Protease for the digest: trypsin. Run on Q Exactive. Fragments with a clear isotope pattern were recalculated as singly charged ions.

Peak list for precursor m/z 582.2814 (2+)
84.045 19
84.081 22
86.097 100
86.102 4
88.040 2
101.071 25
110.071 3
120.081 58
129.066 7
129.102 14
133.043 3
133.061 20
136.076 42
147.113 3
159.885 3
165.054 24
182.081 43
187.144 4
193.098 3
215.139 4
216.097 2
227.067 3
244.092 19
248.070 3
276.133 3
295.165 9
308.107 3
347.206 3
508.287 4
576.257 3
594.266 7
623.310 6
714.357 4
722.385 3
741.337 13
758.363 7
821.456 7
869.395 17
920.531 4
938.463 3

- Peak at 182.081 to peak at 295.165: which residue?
  A difference of 113.084 is observed; it matches leucine or isoleucine (L/I), residue mass 113.084.

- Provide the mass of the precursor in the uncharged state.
  It is 1162.548 Da, since (m/z − 1.00728) × 2 gives that value.

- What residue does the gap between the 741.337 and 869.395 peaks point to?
  The peaks are 128.058 apart, matching glutamine (Q) with residue mass 128.059.

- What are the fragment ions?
  182.081 → y(1) +Y
295.165 → y(2) +I
347.206 → b(3) +KAF
594.266 → b(5) +C(cam)S
741.337 → b(6) +F
869.395 → b(7) +Q
576.257 → b(5)-H2O
248.070 → internal-C(cam)S
276.133 → internal-FQ
308.107 → internal-FC(cam)
84.045 → immonium Q-NH3
84.081 → immonium K-NH3
86.097 → immonium L/I
101.071 → immonium Q
120.081 → immonium F
133.043 → immonium C(cam)
136.076 → immonium Y

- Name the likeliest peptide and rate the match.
  KAFC(cam)SFQIY
Match probability: 99%
Close rivals: none close

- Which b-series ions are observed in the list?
  b3, b5, b6 and b7.

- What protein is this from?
  Cystatin-C (CST3, P01034), residues 120 to 128.